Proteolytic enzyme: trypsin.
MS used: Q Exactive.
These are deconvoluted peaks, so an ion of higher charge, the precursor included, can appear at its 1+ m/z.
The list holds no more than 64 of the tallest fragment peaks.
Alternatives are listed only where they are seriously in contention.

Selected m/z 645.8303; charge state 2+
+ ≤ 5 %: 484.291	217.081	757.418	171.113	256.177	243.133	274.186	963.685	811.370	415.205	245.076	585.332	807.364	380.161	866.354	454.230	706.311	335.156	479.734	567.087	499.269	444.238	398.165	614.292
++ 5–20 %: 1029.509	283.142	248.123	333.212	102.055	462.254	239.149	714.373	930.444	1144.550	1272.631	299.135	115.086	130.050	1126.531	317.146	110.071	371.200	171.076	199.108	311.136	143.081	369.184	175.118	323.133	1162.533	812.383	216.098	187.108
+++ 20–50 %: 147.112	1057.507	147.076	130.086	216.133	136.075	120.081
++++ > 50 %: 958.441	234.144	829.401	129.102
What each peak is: y1 +K = 147.112, y2 +S = 234.144, y3 +V = 333.212, y4 +E = 462.254, y7 +TED = 807.364, b2 +VR = 256.177, b3 +D = 371.200, b4 +L = 484.291, b5 +T = 585.332, b6 +E = 714.373, b7 +D = 829.401, b7^2 = 415.205, b8 +E = 958.441, b9 +V = 1057.507, b10 +S = 1144.550, y1-H2O = 129.102, y1-NH3 = 130.086, y2-H2O = 216.133, y4-H2O = 444.238, b2-NH3 = 239.149, b7-NH3 = 812.383, b10-H2O = 1126.531, a8 = 930.444, a9 = 1029.509, VS internal = 187.108, ED-CO internal = 217.081, ED internal = 245.076, immonium E = 102.055
Interpretation: VRDLTEDEVSK
Match confidence: almost certain, 99%
PTMs: none | Formula: C53H91N15O22 | Bond coverage: 9 of 10 | Precursor neutral mass: 1289.646 Da | Residues the ladder does not order: V1-R2